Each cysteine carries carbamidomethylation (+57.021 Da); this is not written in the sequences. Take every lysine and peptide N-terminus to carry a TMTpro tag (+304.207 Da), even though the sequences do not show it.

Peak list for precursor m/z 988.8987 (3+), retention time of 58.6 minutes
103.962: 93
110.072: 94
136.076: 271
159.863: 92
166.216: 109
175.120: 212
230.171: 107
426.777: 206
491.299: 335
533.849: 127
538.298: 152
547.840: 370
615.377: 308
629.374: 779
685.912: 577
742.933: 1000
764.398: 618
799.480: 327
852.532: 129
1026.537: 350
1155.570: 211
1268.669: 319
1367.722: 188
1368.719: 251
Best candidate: KDELYLNLVLEYVPETVYR 99%
Mods: only the fixed ones
Elemental formula: C126[13C]14H220N26[15N]4O39
Mass error: +8.0 ppm
Explained intensity: 85%
Backbone bonds with an ion: 13 of 18
From protein: Glycogen synthase kinase-3 alpha (Gsk3a, Q2NL51)
Precursor neutral mass: 2963.674 Da
Fragment assignments:
- 175.120: y1
- 538.298: y4
- 764.398: y6
- 1026.537: y8
- 1155.570: y9
- 1268.669: y10
- 1367.722: y11
- 426.777: b2(2+)
- 491.299: b3(2+)
- 547.840: b4(2+)
- 629.374: b5(2+)
- 685.912: b6(2+)
- 742.933: b7(2+)
- 799.480: b8(2+)
- 136.076: immonium Y
- 1368.719: y11 isotope

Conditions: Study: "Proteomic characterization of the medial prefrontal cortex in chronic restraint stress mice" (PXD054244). organism=Mus musculus. Recorded for this sample: material: medial prefrontal cortex. The protease used was trypsin. Which instrument? Orbitrap Fusion Lumos.